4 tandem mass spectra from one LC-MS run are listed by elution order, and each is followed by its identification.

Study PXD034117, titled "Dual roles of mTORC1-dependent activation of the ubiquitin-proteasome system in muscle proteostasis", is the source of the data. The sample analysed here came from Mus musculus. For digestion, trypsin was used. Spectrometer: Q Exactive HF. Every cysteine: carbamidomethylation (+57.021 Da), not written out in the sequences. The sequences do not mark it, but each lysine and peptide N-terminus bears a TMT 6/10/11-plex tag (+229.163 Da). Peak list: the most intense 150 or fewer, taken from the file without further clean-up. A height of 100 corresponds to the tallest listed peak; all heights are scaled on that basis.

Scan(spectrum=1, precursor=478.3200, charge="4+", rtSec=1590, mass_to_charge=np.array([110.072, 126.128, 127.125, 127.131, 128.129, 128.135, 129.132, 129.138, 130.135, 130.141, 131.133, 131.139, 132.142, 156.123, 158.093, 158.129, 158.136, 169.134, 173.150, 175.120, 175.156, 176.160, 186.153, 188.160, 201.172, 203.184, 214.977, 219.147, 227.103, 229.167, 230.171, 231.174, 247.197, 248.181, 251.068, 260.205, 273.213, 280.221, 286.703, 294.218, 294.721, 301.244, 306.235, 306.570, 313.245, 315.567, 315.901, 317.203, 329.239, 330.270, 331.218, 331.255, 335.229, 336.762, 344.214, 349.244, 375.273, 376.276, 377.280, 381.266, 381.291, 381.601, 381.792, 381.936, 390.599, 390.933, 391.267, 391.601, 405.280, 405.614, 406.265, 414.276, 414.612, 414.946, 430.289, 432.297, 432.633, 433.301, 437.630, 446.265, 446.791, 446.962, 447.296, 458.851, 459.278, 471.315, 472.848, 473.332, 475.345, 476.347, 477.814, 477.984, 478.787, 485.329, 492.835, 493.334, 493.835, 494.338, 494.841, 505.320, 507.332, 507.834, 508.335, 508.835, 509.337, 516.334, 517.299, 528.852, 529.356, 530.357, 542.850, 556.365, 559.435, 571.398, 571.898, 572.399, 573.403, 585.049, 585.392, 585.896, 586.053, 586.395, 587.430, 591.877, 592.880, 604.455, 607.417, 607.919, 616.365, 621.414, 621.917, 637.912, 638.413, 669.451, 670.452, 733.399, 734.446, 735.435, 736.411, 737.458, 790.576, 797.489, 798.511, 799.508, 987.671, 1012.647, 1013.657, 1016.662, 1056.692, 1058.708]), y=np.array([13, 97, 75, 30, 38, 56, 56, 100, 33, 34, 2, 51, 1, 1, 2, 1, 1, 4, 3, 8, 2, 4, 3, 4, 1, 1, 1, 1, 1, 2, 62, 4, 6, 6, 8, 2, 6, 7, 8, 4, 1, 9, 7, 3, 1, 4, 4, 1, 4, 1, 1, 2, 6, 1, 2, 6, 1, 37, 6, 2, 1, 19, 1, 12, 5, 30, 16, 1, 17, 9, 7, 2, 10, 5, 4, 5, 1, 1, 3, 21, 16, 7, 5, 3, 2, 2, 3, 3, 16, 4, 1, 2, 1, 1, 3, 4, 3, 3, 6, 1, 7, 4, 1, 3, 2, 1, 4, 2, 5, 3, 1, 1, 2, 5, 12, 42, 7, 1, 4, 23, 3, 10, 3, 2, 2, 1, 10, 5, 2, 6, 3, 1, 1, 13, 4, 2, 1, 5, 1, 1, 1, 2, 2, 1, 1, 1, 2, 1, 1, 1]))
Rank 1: KKPEAPPVK (prob. 0.90)
Backbone bonds with an ion: 7 of 8
Species: Mus musculus
Neutral mass: 1909.251 Da
Fragment ions: 126.128 reporter ion, 127.125 reporter ion, 127.131 reporter ion, 128.129 reporter ion, 128.135 reporter ion, 129.132 reporter ion, 129.138 reporter ion, 130.135 reporter ion, 130.141 reporter ion, 131.133 reporter ion, 131.139 reporter ion, 132.142 reporter ion M+1, 230.171 cleaved tag, 231.174 cleaved tag M+1, 286.703 y3++, 294.218 b1++, 294.721 b1++ M+1, 315.567 b2+++, 315.901 b2+++ M+1, 335.229 y4++, 376.276 y1, 377.280 y1 M+1, 390.933 b4+++, 391.267 b4+++ M+1, 391.601 b4+++ M+2, 414.612 b5+++, 414.946 b5+++ M+1, 446.962 b6+++, 447.296 b6+++ M+1, 472.848 b2++, 475.345 y2, 476.347 y2 M+1, 559.435 a1, 572.399 y3, 573.403 y3 M+1, 585.896 b4++, 586.395 b4++ M+1, 587.430 b1, 621.414 b5++, 621.917 b5++ M+1, 669.451 y4, 670.452 y4 M+1

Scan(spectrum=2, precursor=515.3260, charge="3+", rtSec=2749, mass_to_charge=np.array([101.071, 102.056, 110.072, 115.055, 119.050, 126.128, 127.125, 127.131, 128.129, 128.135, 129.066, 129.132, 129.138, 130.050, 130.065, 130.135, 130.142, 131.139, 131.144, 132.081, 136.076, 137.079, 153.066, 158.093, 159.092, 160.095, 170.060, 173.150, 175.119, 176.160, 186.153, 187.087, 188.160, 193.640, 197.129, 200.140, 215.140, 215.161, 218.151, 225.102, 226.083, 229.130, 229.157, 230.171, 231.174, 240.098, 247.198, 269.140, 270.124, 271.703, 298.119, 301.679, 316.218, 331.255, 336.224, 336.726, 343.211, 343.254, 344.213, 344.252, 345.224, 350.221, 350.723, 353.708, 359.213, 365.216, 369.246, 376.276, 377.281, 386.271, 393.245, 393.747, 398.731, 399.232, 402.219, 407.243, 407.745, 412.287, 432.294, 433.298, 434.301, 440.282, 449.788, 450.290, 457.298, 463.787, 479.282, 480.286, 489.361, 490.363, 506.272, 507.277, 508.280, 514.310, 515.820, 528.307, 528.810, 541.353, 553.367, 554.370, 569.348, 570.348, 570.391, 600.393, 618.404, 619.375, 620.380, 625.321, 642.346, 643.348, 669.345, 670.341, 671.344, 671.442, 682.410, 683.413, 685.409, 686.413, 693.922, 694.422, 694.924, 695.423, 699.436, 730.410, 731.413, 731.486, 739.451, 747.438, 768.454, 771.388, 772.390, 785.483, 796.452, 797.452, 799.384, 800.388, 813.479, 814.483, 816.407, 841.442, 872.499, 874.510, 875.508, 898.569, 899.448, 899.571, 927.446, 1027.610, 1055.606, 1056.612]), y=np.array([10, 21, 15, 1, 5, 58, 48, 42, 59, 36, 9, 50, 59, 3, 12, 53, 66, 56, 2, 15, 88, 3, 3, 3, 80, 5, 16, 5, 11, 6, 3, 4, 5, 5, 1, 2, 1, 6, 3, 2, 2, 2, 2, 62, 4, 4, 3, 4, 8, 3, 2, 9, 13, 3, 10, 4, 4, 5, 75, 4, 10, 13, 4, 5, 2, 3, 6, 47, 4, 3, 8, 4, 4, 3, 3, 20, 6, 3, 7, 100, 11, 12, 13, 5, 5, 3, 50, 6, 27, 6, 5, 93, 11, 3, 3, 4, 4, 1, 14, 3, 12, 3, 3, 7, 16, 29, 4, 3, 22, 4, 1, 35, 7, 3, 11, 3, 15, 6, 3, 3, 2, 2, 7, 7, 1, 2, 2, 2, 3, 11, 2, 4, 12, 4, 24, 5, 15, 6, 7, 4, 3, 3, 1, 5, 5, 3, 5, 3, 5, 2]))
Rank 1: RALENIELK (prob. 0.99)
Backbone bonds with an ion: 8 of 8
Species: Mus musculus
Neutral mass: 1542.956 Da
Fragment ions: 102.056 imm. E, 126.128 reporter ion, 127.125 reporter ion, 127.131 reporter ion, 128.129 reporter ion, 128.135 reporter ion, 129.132 reporter ion, 129.138 reporter ion, 130.135 reporter ion, 130.142 reporter ion, 131.139 reporter ion, 131.144 reporter ion, 193.640 b1++, 229.157 b2++, 230.171 cleaved tag, 231.174 cleaved tag M+1, 350.221 b4++, 350.723 b4++ M+1, 376.276 y1, 377.281 y1 M+1, 386.271 b1, 398.731 b5-NH3++, 399.232 b5-NH3++ M+1, 407.243 b5++, 407.745 b5++ M+1, 440.282 b2-NH3, 463.787 b6++, 489.361 y2, 490.363 y2 M+1, 528.307 b7++, 528.810 b7++ M+1, 553.367 b3-NH3, 554.370 b3-NH3 M+1, 570.391 b3, 600.393 y3-H2O, 618.404 y3, 671.442 a4, 682.410 b4-NH3, 683.413 b4-NH3 M+1, 699.436 b4, 731.486 y4, 785.483 a5, 796.452 b5-NH3, 797.452 b5-NH3 M+1, 813.479 b5, 814.483 b5 M+1, 1027.610 a7, 1055.606 b7, 1056.612 b7 M+1

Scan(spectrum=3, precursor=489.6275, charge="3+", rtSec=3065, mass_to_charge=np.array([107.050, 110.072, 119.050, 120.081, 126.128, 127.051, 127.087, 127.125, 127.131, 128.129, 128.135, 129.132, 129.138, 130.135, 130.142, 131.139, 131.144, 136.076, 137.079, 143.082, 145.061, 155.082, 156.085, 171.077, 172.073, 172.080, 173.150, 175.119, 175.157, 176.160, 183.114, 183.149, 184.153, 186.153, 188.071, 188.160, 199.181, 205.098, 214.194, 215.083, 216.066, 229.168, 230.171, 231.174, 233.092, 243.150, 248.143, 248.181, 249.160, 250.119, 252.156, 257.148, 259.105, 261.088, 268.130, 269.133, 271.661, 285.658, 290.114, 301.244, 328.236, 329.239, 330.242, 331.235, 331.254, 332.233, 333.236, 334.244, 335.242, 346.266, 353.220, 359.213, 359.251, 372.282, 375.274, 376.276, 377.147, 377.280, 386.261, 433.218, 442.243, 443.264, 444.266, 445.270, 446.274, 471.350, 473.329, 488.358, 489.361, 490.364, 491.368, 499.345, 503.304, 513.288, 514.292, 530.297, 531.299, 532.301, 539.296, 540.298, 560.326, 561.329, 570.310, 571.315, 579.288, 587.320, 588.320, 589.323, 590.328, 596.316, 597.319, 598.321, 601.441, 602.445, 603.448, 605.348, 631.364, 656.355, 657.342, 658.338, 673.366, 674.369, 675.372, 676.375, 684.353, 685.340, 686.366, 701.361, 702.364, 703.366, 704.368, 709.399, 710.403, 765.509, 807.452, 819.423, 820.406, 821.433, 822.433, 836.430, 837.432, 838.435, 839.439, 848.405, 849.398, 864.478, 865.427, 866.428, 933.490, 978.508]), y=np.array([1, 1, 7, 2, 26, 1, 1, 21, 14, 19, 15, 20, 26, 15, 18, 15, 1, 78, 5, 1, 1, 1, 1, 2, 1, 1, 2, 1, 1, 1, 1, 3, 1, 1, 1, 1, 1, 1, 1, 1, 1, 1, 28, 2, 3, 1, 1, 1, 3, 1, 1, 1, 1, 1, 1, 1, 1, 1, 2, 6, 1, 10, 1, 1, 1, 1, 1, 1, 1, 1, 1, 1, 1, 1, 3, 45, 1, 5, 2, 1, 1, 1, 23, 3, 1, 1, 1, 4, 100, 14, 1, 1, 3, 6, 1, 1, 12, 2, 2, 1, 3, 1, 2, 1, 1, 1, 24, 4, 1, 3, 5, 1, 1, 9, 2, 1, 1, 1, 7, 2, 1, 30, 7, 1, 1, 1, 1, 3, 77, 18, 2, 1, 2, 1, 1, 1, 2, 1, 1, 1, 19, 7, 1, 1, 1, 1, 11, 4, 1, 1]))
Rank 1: VDSGNYILK (prob. 0.99)
Backbone bonds with an ion: 8 of 8
Species: Mus musculus
Neutral mass: 1465.861 Da
Fragment ions: 126.128 reporter ion, 127.051 SG-H2O internal, 127.125 reporter ion, 127.131 reporter ion, 128.129 reporter ion, 128.135 reporter ion, 129.132 reporter ion, 129.138 reporter ion, 130.135 reporter ion, 130.142 reporter ion, 131.139 reporter ion, 131.144 reporter ion, 136.076 imm. Y, 137.079 imm. Y M+1, 145.061 SG internal, 172.073 GN internal, 230.171 cleaved tag, 231.174 cleaved tag M+1, 259.105 SGN internal, 301.244 a1, 329.239 b1, 330.242 b1 M+1, 359.251 y1-NH3, 376.276 y1, 377.280 y1 M+1, 444.266 b2, 445.270 b2 M+1, 446.274 b2 M+2, 471.350 y2-H2O, 503.304 a3, 513.288 b3-H2O, 514.292 b3-H2O M+1, 531.299 b3, 532.301 b3 M+1, 560.326 a4, 561.329 a4 M+1, 570.310 b4-H2O, 571.315 b4-H2O M+1, 588.320 b4, 589.323 b4 M+1, 590.328 b4 M+2, 602.445 y3, 603.448 y3 M+1, 674.369 a5, 675.372 a5 M+1, 676.375 a5 M+2, 684.353 b5-H2O, 685.340 b5-NH3, 702.364 b5, 703.366 b5 M+1, 704.368 b5 M+2, 765.509 y4, 837.432 a6, 838.435 a6 M+1, 839.439 a6 M+2, 848.405 b6-NH3, 865.427 b6, 866.428 b6 M+1, 978.508 b7

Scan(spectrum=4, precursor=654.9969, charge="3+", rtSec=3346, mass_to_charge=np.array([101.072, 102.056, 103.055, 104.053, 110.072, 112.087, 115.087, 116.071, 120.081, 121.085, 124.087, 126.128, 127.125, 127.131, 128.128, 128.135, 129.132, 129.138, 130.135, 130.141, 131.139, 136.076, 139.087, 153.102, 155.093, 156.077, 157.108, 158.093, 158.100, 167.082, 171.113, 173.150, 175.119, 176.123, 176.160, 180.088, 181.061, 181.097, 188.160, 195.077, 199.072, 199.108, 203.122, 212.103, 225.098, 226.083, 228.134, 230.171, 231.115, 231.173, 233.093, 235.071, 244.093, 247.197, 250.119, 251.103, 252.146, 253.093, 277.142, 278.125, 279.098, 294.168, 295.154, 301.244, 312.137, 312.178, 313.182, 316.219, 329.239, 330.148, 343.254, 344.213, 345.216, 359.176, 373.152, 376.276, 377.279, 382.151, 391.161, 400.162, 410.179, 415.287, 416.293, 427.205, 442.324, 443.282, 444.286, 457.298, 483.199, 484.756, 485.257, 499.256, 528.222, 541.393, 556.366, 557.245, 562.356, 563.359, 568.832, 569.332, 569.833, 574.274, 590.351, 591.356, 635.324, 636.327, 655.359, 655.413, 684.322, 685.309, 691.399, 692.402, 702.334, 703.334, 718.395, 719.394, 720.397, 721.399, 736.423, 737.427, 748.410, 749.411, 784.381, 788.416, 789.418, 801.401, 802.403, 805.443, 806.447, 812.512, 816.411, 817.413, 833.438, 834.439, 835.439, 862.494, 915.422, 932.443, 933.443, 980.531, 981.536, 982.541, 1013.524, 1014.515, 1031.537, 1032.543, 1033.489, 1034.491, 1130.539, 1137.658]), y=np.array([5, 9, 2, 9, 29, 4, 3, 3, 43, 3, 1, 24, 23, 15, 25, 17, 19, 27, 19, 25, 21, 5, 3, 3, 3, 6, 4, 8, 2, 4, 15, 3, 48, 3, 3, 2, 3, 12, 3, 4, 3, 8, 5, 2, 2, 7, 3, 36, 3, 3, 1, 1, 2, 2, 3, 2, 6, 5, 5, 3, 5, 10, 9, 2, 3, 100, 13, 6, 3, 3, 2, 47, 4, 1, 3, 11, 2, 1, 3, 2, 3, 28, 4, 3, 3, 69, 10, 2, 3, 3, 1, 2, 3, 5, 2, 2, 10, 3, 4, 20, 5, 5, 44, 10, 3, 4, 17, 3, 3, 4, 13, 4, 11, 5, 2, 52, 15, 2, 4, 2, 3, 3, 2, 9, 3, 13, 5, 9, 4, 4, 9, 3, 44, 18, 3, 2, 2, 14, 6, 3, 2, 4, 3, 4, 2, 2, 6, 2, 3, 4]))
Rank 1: NVFENPTMVQFDHR (prob. 0.99)
Backbone bonds with an ion: 13 of 13
Species: Mus musculus
Neutral mass: 1961.969 Da
Fragment ions: 101.072 imm. Q, 102.056 imm. E, 104.053 imm. M, 110.072 imm. H, 112.087 imm. R-NH3, 120.081 imm. F, 121.085 imm. F M+1, 126.128 reporter ion, 127.125 reporter ion, 127.131 reporter ion, 128.128 reporter ion, 128.135 reporter ion, 129.132 reporter ion, 129.138 reporter ion, 130.135 reporter ion, 130.141 reporter ion, 131.139 reporter ion, 157.108 y1-H2O, 158.093 y1-NH3, 171.113 PT-CO internal, 175.119 y1, 176.123 y1 M+1, 181.097 PT-H2O internal, 199.108 PT internal, 203.122 MV-CO internal, 212.103 NP internal, 225.098 DH-CO internal, 226.083 EN-H2O internal, 228.134 VQ internal, 230.171 cleaved tag, 231.115 MV internal, 231.173 cleaved tag M+1, 233.093 TM internal, 244.093 EN internal, 253.093 DH internal, 294.168 y2-H2O, 295.154 y2-NH3, 312.137 PTM-H2O internal, 312.178 y2, 313.182 y2 M+1, 316.219 a1, 330.148 PTM internal, 344.213 b1, 345.216 b1 M+1, 359.176 MVQ internal, 373.152 FEN-H2O internal, 391.161 FEN internal, 400.162 FDH internal, 410.179 y3-NH3, 415.287 a2, 416.293 a2 M+1, 427.205 y3, 443.282 b2, 444.286 b2 M+1, 528.222 QFDH internal, 557.245 y4-NH3, 562.356 a3, 563.359 a3 M+1, 574.274 y4, 590.351 b3, 591.356 b3 M+1, 684.322 y5-H2O, 685.309 y5-NH3, 691.399 a4, 692.402 a4 M+1, 702.334 y5, 703.334 y5 M+1, 719.394 b4, 720.397 b4 M+1, 721.399 b4 M+2, 784.381 y6-NH3, 801.401 y6, 802.403 y6 M+1, 805.443 a5, 806.447 a5 M+1, 816.411 b5-NH3, 817.413 b5-NH3 M+1, 833.438 b5, 834.439 b5 M+1, 835.439 b5 M+2, 915.422 y7-NH3, 932.443 y7, 933.443 y7 M+1, 1013.524 b7-H2O, 1014.515 b7-NH3, 1031.537 b7, 1032.543 b7 M+1, 1033.489 y8, 1034.491 y8 M+1, 1130.539 y9